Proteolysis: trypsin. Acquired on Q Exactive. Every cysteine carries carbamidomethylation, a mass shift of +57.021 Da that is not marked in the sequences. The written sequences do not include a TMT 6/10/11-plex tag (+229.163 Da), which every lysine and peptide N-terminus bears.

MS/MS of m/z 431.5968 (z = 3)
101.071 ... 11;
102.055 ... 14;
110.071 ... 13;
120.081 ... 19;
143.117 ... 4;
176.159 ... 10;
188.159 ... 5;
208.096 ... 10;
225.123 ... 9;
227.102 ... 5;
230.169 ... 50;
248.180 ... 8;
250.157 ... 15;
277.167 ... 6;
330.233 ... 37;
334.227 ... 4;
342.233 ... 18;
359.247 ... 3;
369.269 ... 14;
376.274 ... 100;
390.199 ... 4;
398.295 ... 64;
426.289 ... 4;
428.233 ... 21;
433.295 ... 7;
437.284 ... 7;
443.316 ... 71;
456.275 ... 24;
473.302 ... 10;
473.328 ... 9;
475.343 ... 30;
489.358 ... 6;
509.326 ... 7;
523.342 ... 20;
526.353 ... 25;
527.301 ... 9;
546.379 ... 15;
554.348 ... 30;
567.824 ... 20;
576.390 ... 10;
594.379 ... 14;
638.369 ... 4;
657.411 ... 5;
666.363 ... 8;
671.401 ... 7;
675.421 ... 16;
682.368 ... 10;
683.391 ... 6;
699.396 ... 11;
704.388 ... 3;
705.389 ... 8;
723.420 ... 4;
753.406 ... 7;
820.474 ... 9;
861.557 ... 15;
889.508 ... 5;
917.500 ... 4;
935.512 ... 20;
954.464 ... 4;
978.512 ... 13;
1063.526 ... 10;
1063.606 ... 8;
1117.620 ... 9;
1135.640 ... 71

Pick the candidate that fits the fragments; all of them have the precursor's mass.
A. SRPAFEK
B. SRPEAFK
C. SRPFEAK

B fits best. In terms of matched b and y ions, the counts are 5 for A, 8 for B and 5 for C.

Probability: 0.99
Peaks accounted for:
- y1 +K, 376.274
- y2 +F, 523.342
- y3 +A, 594.379
- y4 +E, 723.420
- y5 +P, 820.474
- b2 +SR, 473.302
- b4 +PE, 699.396
- b6 +AF, 917.500
- y1-NH3, 359.247
- b2-NH3, 456.275
- b3-NH3^2, 277.167
- b4-NH3, 682.368
- b5-NH3, 753.406
- a4, 671.401
- a6, 889.508
- imm E, 102.055
- imm F, 120.081
- intact tag, 230.169